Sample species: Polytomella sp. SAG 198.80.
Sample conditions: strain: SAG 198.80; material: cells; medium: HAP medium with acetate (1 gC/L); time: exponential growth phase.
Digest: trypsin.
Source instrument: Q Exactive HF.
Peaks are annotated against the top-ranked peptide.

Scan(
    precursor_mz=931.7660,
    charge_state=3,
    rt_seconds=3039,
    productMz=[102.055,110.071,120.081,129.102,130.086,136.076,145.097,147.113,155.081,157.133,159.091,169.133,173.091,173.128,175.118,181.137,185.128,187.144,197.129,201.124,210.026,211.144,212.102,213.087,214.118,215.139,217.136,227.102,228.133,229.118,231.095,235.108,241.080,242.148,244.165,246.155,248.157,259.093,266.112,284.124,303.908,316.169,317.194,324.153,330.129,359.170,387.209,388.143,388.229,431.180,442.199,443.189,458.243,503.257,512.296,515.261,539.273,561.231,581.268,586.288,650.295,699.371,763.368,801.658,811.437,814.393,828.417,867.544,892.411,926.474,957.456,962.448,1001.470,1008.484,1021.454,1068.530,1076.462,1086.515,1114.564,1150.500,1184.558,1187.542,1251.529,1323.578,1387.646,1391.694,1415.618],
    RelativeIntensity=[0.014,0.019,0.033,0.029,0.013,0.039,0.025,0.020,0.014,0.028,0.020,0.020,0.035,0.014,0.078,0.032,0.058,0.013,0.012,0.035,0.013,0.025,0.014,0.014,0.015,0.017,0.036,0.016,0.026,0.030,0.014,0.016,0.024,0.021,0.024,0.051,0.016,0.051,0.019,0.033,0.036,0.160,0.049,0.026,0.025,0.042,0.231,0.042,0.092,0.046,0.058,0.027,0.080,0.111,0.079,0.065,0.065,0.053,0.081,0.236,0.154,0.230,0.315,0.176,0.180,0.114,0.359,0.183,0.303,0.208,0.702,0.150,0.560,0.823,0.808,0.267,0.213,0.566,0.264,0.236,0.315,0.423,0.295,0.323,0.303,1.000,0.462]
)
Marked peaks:
y1: 175.118
y2: 246.155
y3: 317.194
y4: 388.229
y5: 503.257
y6: 650.295
y7: 763.368
y8: 892.411
y9: 1021.454
y10: 1150.500
y11: 1251.529
b2: 185.128
b3: 316.169
b4: 387.209
b10: 1001.470
b11: 1114.564
y8-CH4SO: 828.417
y9-CH4SO: 957.456
a2: 157.133
internal-AAA: 214.118
internal-EEA: 330.129
internal-EEAT: 431.180
Imm-E: 102.055
Sequence: AIMALQDSNGLVEEATEEELM[Oxidation]DAAAR - very strong
Modified residues: oxidation on M21
Theoretical neutral mass: 2792.2844 Da
Matched intensity: 39%
Neutral mass: 2792.276 Da
Stretches of unproven order: A1-I2, L5-G10, V12-A15